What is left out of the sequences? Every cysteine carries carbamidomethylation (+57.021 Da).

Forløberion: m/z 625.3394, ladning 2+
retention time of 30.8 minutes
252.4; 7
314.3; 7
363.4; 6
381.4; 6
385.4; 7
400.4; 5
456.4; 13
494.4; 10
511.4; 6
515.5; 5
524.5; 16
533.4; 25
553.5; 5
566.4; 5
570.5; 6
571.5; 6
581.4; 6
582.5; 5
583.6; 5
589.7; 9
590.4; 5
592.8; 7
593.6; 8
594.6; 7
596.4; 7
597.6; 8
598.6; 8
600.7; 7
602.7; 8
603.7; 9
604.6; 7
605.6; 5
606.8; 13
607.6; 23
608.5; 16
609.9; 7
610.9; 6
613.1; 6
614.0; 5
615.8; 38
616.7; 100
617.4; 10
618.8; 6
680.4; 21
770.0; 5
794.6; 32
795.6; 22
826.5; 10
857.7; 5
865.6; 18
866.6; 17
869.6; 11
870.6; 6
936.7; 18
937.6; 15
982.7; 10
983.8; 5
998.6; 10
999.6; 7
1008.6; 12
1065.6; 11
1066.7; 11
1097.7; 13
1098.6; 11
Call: ALEAANGELEVK[+6.0201] - firm
Mods: a heavy SILAC label on K12
Formula: C47[13C]6H90N14O20
Error: -1.2 ppm
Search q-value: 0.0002
Protein's organism: Homo sapiens
Precursor neutral mass: 1248.664 Da
Order taken from the database: A1-L2, G7-E8
Ion assignments: 252.4 (y2+); 381.4 (y3+); 494.4 (y4+); 680.4 (y6+); 794.6 (y7+); 865.6 (y8+); 936.7 (y9+); 1065.6 (y10+); 533.4 (y10++); 314.3 (b3+); 385.4 (b4+); 456.4 (b5+); 570.5 (b6+); 869.6 (b9+); 998.6 (b10+); 1097.7 (b11+); 363.4 (y3-H2O+); 524.5 (y10-H2O++); 553.5 (b6-NH3+); 616.7 (precursor-H2O++); 870.6 (b9+ M+1); 999.6 (b10+ M+1); 1098.6 (b11+ M+1)

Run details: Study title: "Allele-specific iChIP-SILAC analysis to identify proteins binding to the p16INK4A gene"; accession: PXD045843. The sample derives from Homo sapiens. Conditions of this sample: strain: HCT116; material: cells; treatment: anti-FLAG immunoprecipitation (iChIP of p16INK4A locus). Protein cleavage by trypsin. How were the spectra acquired? On LTQ Orbitrap Velos, using CID. MS2 resolution: low (0.5 m/z tolerance).